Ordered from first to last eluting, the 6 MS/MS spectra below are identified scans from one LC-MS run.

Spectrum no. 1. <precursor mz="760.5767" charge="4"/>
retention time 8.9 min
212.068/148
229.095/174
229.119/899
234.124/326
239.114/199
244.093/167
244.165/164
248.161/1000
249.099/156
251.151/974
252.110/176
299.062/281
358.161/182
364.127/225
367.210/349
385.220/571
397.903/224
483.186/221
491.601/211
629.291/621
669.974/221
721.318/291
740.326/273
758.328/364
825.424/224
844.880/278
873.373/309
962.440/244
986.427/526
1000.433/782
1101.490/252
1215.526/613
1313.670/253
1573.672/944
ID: DIEENRNETNKDDIYGM[Oxidation]NNEDEHTK - 90%
Measured neutral mass: 3038.278 Da
Stretches of unproven order: D1-I2, E4-E8, K11-D13, I14-M17, D21-E22, T24-K25
Ions assigned: 248.161 y2+, 385.220 y3+, 629.291 y5+, 758.328 y6+, 986.427 y8+, 229.119 b2+, 358.161 b3+, 1000.433 b8+, 1101.490 b9+, 1215.526 b10+, 1573.672 b13+, 367.210 y3-H2O+, 740.326 b6-NH3+, 721.318 b12-NH3++, 229.095 internal NN, 239.114 internal HT, 244.093 internal EN, 483.186 internal DEHT

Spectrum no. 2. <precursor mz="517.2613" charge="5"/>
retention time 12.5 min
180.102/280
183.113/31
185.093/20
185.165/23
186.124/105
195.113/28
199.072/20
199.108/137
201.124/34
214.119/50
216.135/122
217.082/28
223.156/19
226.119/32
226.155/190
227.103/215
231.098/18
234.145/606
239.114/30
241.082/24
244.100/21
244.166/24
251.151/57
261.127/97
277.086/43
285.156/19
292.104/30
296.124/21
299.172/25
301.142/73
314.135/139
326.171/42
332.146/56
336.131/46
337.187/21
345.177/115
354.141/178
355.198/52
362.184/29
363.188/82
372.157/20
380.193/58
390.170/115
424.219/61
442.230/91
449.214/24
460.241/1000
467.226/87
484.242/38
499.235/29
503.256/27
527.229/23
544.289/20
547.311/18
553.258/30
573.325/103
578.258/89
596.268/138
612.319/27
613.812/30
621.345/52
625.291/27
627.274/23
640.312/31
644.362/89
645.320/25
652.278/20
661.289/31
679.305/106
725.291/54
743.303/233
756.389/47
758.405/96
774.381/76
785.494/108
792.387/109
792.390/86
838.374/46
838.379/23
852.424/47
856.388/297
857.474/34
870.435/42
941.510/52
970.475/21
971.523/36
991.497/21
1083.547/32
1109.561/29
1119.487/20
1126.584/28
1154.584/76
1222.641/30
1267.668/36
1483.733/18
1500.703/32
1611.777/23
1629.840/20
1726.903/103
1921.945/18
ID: LM[Oxidation]ELHTDPKEESGKNVNALPESK - 99%
Measured neutral mass: 2581.270 Da
Stretches of unproven order: L1-M2, T6-D7, K9-K14, S22-K23
Ions assigned: 234.145 y2+, 363.188 y3+, 460.241 y4+, 573.325 y5+, 644.362 y6+, 758.405 y7+, 857.474 y8+, 971.523 y9+, 1629.840 y15+, 1726.903 y16+, 261.127 b2+, 390.170 b3+, 503.256 b4+, 640.312 b5+, 856.388 b7+, 1611.777 b14+, 216.135 y2-H2O+, 345.177 y3-H2O+, 442.230 y4-H2O+, 1483.733 y14-H2O+, 326.171 b3-CH4SO+, 372.157 b3-H2O+, 792.390 b7-CH4SO+, 838.374 b7-H2O+, 612.319 a5+, 186.124 internal GK, 199.072 internal TD-H2O, 199.108 internal PE-CO, 214.119 internal NV, 217.082 internal TD, 223.156 internal LH-CO, 226.155 internal PK, 227.103 internal PE, 239.114 internal HT, 251.151 internal LH, 277.086 internal M[Oxidation]E, 285.156 internal VNA, 296.124 internal TDP-H2O, 299.172 internal NAL, 314.135 internal TDP, 336.131 internal HTD-H2O, 337.187 internal PKE-H2O, 354.141 internal HTD, 355.198 internal PKE, 362.184 internal ELH-H2O, 380.193 internal ELH, 467.226 internal LHTD, 484.242 internal PKEE, 527.229 internal M[Oxidation]ELH

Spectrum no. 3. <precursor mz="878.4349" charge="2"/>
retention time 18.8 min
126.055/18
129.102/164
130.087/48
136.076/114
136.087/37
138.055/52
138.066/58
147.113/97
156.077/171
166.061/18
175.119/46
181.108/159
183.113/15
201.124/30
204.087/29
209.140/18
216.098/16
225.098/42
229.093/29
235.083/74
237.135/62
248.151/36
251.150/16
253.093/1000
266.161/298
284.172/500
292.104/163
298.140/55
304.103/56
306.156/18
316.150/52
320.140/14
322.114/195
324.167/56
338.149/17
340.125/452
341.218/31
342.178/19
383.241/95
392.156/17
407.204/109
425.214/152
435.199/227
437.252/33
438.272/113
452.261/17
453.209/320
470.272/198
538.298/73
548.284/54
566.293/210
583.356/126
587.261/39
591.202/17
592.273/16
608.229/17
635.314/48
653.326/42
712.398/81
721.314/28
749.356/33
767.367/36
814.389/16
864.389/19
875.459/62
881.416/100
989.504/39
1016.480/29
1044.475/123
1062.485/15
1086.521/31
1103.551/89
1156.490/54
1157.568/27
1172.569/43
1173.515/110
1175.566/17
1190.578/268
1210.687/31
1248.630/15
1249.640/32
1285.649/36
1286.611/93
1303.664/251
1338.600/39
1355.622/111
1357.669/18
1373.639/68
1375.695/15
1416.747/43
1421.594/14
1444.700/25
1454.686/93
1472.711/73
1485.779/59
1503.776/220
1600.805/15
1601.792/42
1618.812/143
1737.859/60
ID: HDSILSNNYELSVHK - 99%
Measured neutral mass: 1754.855 Da
Stretches of unproven order: none
Ions assigned: 147.113 y1+, 284.172 y2+, 383.241 y3+, 470.272 y4+, 583.356 y5+, 712.398 y6+, 875.459 y7+, 989.504 y8+, 1103.551 y9+, 1190.578 y10+, 1303.664 y11+, 1416.747 y12+, 1503.776 y13+, 1618.812 y14+, 253.093 b2+, 340.125 b3+, 453.209 b4+, 566.293 b5+, 653.326 b6+, 767.367 b7+, 881.416 b8+, 1044.475 b9+, 1173.515 b10+, 587.261 b10++, 1286.611 b11+, 1373.639 b12+, 1472.711 b13+, 129.102 y1-H2O+, 130.087 y1-NH3+, 266.161 y2-H2O+, 452.261 y4-H2O+, 1086.521 y9-NH3+, 1172.569 y10-H2O+, 1285.649 y11-H2O+, 1485.779 y13-H2O+, 1600.805 y14-H2O+, 1601.792 y14-NH3+, 235.083 b2-H2O+, 322.114 b3-H2O+, 435.199 b4-H2O+, 548.284 b5-H2O+, 635.314 b6-H2O+, 749.356 b7-H2O+, 864.389 b8-NH3+, 1156.490 b10-NH3+, 1355.622 b12-H2O+, 1454.686 b13-H2O+, 225.098 a2+, 425.214 a4+, 538.298 a5+, 1016.480 a9+, 1444.700 a13+, 183.113 internal SI-H2O, 201.124 internal SI, 209.140 internal VH-CO, 229.093 internal NN, 237.135 internal VH, 298.140 internal DSI-H2O, 306.156 internal SVH-H2O, 316.150 internal DSI, 324.167 internal SVH, 392.156 internal NNY, 437.252 internal LSVH, 136.076 immonium Y

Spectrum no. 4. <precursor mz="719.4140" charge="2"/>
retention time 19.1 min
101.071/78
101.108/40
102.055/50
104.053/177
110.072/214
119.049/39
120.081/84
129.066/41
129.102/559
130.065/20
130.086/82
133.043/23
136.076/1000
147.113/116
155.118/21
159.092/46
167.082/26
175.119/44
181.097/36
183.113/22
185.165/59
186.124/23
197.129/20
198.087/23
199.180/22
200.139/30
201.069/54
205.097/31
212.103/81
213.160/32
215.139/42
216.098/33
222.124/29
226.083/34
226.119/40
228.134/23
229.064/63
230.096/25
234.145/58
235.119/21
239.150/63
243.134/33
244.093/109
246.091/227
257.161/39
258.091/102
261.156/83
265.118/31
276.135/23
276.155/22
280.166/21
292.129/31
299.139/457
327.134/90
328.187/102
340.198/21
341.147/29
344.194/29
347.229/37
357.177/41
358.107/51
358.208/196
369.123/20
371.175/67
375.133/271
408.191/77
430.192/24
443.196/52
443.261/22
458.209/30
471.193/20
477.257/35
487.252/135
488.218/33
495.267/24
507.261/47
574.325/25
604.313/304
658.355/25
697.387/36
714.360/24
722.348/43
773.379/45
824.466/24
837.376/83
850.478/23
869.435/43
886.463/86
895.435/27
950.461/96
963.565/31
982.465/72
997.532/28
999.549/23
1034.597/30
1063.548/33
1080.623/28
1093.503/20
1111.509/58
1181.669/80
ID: KQFALEILHPNK - 99%
Measured neutral mass: 1436.813 Da
Stretches of unproven order: K1-Q2, E6-L8
Ions assigned: 147.113 y1+, 261.156 y2+, 358.208 y3+, 495.267 y4+, 850.478 y7+, 963.565 y8+, 1034.597 y9+, 1181.669 y10+, 257.161 b2+, 1080.623 b9+, 129.102 y1-H2O+, 130.086 y1-NH3+, 340.198 y3-H2O+, 477.257 y4-H2O+, 239.150 b2-H2O+, 101.108 a1+, 101.071 immonium Q, 102.055 immonium E, 110.072 immonium H, 120.081 immonium F

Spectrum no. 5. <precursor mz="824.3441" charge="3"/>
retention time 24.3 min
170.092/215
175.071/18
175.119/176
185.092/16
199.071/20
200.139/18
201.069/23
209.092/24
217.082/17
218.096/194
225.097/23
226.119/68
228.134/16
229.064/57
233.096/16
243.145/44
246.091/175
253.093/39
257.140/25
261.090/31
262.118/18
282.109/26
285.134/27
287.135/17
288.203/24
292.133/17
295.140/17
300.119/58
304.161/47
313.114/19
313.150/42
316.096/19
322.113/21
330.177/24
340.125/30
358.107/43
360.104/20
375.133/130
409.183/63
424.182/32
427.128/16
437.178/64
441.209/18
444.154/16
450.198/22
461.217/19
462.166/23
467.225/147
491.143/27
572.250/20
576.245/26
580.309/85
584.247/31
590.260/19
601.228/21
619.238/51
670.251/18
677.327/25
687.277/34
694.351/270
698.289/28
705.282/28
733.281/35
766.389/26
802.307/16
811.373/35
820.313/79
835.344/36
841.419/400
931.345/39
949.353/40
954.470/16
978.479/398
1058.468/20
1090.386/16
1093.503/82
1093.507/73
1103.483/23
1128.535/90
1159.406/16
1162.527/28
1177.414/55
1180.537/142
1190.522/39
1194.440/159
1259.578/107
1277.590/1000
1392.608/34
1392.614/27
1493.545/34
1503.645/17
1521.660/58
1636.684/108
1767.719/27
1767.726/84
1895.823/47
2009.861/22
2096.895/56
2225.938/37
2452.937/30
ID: NMESNKMDEDPSDHFNIYER - 99%
Measured neutral mass: 2470.010 Da
Stretches of unproven order: N1-M2
Ions assigned: 175.119 y1+, 304.161 y2+, 467.225 y3+, 580.309 y4+, 694.351 y5+, 841.419 y6+, 978.479 y7+, 1093.507 y8+, 1180.537 y9+, 1277.590 y10+, 1392.614 y11+, 1521.660 y12+, 1636.684 y13+, 1767.726 y14+, 1895.823 y15+, 2009.861 y16+, 2096.895 y17+, 2225.938 y18+, 246.091 b2+, 375.133 b3+, 462.166 b4+, 835.344 b7+, 1194.440 b10+, 1493.545 b13+, 287.135 y2-NH3+, 450.198 y3-NH3+, 677.327 y5-NH3+, 1162.527 y9-H2O+, 1259.578 y10-H2O+, 1503.645 y12-H2O+, 229.064 b2-NH3+, 358.107 b3-NH3+, 444.154 b4-H2O+, 687.277 b6-NH3+, 1177.414 b10-NH3+, 218.096 a2+, 185.092 internal PS, 199.071 internal ES-H2O, 200.139 internal NI-CO, 217.082 internal ES, 225.097 internal DH-CO, 228.134 internal NI, 233.096 internal ME-CO, 243.145 internal NK, 253.093 internal DH, 257.140 internal HF-CO, 261.090 internal ME, 262.118 internal FN, 282.109 internal DPS-H2O, 285.134 internal HF, 300.119 internal DPS, 322.113 internal SDH-H2O, 330.177 internal SNK, 340.125 internal SDH, 360.104 internal DED, 437.178 internal PSDH, 461.217 internal SNKM, 491.143 internal MDED, 584.247 internal PSDHF, 698.289 internal PSDHFN

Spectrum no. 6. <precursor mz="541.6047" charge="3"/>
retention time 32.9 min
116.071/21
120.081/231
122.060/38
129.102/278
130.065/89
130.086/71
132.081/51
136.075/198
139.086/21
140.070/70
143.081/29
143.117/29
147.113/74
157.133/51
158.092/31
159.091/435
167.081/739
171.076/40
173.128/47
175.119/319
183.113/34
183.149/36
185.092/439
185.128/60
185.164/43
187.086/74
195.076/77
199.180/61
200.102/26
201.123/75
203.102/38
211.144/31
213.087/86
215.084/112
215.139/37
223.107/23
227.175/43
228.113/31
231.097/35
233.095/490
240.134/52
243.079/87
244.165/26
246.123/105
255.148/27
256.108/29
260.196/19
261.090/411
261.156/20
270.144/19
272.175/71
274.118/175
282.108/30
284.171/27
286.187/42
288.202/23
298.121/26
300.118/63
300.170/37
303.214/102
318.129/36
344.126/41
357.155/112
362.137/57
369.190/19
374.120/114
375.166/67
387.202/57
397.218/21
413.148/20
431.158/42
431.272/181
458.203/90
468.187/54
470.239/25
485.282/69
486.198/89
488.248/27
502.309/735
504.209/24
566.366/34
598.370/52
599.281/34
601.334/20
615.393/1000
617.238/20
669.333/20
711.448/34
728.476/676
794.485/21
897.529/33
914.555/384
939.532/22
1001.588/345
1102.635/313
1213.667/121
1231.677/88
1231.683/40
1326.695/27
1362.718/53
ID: EMMETSWLLAQKR - 99%
Measured neutral mass: 1621.792 Da
Stretches of unproven order: E1-M2
Ions assigned: 175.119 y1+, 303.214 y2+, 431.272 y3+, 502.309 y4+, 615.393 y5+, 728.476 y6+, 914.555 y7+, 1001.588 y8+, 1102.635 y9+, 1231.677 y10+, 1362.718 y11+, 261.090 b2+, 158.092 y1-NH3+, 286.187 y2-NH3+, 485.282 y4-NH3+, 598.370 y5-NH3+, 711.448 y6-NH3+, 897.529 y7-NH3+, 1213.667 y10-H2O+, 243.079 b2-H2O+, 374.120 b3-H2O+, 233.095 a2+, 157.133 internal LA-CO, 185.128 internal LA, 199.180 internal LL-CO, 200.102 internal AQ, 203.102 internal ET-CO, 213.087 internal ET-H2O, 227.175 internal LL, 231.097 internal ET, 246.123 internal SW-CO, 256.108 internal SW-H2O, 272.175 internal WL-CO, 274.118 internal SW, 300.118 internal ETS-H2O, 300.170 internal WL, 318.129 internal ETS, 344.126 internal MET-H2O, 357.155 internal TSW-H2O, 362.137 internal MET, 369.190 internal SWL-H2O, 375.166 internal TSW, 387.202 internal SWL, 488.248 internal TSWL, 504.209 internal ETSW, 159.091 immonium W

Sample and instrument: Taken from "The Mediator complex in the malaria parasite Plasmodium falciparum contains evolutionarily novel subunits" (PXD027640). Sample: Plasmodium falciparum 3D7. Co-immunoprecipitation of HA-tagged PfMed31 from P. falciparum 3D7 parasites; bound proteins analysed by LC-MS/MS on a Q Exactive. Recorded for this sample: strain: 3D7; genotype: PfMed31 HA-tagged; treatment: bait: PfMed31-HA. The proteins underwent trypsin digestion. The mass spectrometer was Q Exactive.